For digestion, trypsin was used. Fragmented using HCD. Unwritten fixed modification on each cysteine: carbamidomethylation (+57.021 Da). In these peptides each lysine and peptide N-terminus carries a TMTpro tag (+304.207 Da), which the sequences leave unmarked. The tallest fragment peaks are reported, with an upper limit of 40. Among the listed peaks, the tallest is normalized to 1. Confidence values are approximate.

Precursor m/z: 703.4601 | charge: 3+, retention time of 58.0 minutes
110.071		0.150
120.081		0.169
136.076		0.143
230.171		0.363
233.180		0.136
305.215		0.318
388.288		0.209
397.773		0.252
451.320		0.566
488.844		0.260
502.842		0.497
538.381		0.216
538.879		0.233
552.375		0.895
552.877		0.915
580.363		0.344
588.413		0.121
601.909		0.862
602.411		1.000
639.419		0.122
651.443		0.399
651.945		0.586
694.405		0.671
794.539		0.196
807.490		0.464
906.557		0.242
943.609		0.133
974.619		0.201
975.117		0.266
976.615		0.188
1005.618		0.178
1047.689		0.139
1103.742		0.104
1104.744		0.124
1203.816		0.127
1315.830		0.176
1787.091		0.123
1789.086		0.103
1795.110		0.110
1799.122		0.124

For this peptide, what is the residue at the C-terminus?
Lysine, i.e. K.

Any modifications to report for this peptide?
No modifications to list.

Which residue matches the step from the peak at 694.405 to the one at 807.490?
The peaks are 113.085 apart, matching leucine or isoleucine (L/I) with residue mass 113.084.

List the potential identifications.
GKPLVVVINEK
Estimated confidence: almost certain, 99%

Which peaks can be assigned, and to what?
whole tag (305.215), b2^2+ (397.773), y1 (451.320), b4^2+ (502.842), b5^2+ (552.375), b5^2+ M+1 (552.877), y2 (580.363), b6^2+ (601.909), b6^2+ M+1 (602.411), b7^2+ (651.443), b7^2+ M+1 (651.945), y3 (694.405), b2 (794.539), y4 (807.490), y5 (906.557), y6 (1005.618), b5 (1103.742), b5 M+1 (1104.744)

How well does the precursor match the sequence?
The calculated m/z equals 703.4590; accordingly, the error equals +1.6 ppm.

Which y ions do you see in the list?
y1, y2, y3, y4, y5 and y6.

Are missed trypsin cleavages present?
Missed cleavages: none.

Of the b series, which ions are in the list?
b2, b4, b5, b6 and b7.